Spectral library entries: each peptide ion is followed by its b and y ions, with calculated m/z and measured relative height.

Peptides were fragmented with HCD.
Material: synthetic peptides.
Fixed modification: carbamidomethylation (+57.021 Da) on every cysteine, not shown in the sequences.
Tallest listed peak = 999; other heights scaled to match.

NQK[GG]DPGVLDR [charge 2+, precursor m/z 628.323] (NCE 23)
[175.119, 60] = y1
[243.109, 250] = b2
[290.146, 60] = y2
[403.230, 210] = y3
[485.247, 280] = b3
[507.272, 60] = y8(2+)
[559.320, 20] = y5
[571.302, 340] = y9(2+)
[600.274, 609] = b4
[656.373, 999] = y6
[771.400, 420] = y7
[853.416, 110] = b7
[966.500, 30] = b8
[1013.537, 380] = y8
[1081.527, 50] = b9

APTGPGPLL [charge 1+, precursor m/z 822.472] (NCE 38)
[169.097, 220] = b2
[245.186, 210] = y2
[270.145, 60] = b3
[327.166, 210] = b4
[342.239, 909] = y3
[399.260, 310] = y4
[424.219, 30] = b5
[481.241, 150] = b6
[496.313, 999] = y5
[553.334, 400] = y6
[578.293, 30] = b7
[654.382, 40] = y7
[691.377, 80] = b8
[751.435, 140] = y8

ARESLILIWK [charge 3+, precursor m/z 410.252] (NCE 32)
[147.113, 170] = y1
[228.146, 40] = b2
[280.184, 20] = y4(2+)
[333.192, 709] = y2
[357.188, 40] = b3
[444.220, 410] = b4
[446.276, 280] = y3
[557.304, 999] = b5
[559.360, 370] = y4
[670.388, 280] = b6
[672.444, 70] = y5
[783.472, 40] = b7

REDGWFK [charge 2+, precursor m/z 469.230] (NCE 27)
[147.113, 609] = y1
[286.151, 30] = b2
[294.181, 350] = y2
[322.643, 70] = b5(2+)
[401.178, 340] = b3
[458.199, 170] = b4
[537.282, 190] = y4
[644.279, 999] = b5
[652.309, 20] = y5
[781.352, 30] = y6
[791.347, 839] = b6

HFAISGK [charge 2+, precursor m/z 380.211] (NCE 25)
[147.113, 310] = y1
[204.134, 350] = y2
[285.135, 749] = b2
[291.166, 450] = y3
[356.172, 270] = b3
[404.250, 210] = y4
[469.256, 220] = b4
[475.287, 669] = y5
[556.288, 130] = b5
[613.309, 230] = b6
[622.356, 999] = y6